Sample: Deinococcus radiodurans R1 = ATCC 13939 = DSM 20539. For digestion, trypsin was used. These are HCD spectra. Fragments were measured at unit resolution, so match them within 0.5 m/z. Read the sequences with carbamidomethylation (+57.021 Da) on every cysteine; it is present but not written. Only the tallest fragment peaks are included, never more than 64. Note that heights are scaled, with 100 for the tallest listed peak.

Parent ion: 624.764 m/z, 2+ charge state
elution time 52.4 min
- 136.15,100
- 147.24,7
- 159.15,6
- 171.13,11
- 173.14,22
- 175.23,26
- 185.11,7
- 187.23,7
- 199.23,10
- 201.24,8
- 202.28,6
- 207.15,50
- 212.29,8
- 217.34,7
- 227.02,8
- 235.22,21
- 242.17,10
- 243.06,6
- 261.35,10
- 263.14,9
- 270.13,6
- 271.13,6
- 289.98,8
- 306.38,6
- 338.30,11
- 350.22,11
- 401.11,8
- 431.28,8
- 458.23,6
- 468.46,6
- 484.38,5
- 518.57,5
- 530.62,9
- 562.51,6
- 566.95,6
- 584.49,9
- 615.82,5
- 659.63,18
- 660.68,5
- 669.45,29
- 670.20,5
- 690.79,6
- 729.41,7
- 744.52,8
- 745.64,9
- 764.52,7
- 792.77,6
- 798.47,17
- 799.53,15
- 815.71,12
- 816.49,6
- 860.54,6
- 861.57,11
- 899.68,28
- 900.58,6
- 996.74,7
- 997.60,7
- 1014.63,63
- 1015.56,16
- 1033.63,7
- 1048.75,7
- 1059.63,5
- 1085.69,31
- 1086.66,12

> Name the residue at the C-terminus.
The residue is arginine (R).

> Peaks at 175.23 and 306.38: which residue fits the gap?
Gap: 131.15 | Match: methionine (M) | Residue mass: 131.04

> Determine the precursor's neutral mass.
The expression (m/z − 1.00728) × 2 evaluates to 1247.513 Da.

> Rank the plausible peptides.
YADTESEFMR
Est. probability: 0.99

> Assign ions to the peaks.
175.23 = y(1), 207.15 = a(2), 217.34 = b(2)-H2O, 235.22 = b(2), 306.38 = y(2), 350.22 = b(3), 669.45 = y(5), 798.47 = y(6), 899.68 = y(7), 900.58 = y(7) M+1, 1014.63 = y(8), 1015.56 = y(8) M+1, 1085.69 = y(9), 1086.66 = y(9) M+1

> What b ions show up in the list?
b2 and b3.